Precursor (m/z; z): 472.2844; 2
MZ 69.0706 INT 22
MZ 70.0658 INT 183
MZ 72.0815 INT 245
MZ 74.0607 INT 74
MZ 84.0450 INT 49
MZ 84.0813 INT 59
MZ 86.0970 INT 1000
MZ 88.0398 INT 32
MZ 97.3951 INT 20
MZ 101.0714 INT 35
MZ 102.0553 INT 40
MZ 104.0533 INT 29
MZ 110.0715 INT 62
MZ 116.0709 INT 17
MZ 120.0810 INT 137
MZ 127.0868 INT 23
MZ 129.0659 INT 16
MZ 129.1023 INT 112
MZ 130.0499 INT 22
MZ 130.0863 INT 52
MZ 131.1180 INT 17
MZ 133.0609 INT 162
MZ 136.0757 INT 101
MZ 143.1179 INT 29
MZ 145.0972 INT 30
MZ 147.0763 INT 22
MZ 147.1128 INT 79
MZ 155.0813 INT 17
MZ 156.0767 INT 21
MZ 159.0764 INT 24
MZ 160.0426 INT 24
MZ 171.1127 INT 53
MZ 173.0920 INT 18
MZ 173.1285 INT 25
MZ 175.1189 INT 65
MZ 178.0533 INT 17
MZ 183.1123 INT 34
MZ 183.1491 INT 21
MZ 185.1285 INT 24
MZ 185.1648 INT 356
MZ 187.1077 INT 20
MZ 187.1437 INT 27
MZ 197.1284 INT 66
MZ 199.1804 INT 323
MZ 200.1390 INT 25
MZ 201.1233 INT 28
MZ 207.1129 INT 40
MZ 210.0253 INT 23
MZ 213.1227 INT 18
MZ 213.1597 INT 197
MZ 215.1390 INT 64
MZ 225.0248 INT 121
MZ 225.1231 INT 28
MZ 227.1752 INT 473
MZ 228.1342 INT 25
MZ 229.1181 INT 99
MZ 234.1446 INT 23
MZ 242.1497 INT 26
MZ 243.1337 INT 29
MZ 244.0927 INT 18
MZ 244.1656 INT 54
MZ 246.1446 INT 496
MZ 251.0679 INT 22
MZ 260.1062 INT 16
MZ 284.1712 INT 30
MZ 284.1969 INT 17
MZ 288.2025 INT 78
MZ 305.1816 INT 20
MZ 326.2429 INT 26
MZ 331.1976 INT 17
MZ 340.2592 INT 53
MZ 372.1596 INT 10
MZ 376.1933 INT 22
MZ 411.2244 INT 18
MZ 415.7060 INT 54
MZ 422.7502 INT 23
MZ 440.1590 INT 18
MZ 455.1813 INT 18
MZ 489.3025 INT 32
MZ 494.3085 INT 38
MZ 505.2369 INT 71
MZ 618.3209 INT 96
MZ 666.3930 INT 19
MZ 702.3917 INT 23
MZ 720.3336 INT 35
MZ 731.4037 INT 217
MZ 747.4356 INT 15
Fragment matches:
y1+ +R: 175.1189
y3+ +NS: 376.1933
y4+ +E: 505.2369
y5+ +L: 618.3209
y6+ +L: 731.4037
y7++ +I: 422.7502
b2+ +VI: 213.1597
b3+ +L: 326.2429
a2+: 185.1648
int(ILL): 340.2592
V immonium: 72.0815
E-H2O immonium: 84.0450
L/I immonium: 86.0970
E immonium: 102.0553
Match: VILLENSR
Confidence in the match: 0.70
Also possible: anything else (prob. 0.30)

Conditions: Digestion of the proteins employed trypsin. MS2 spectra: HCD, acquired on Q Exactive.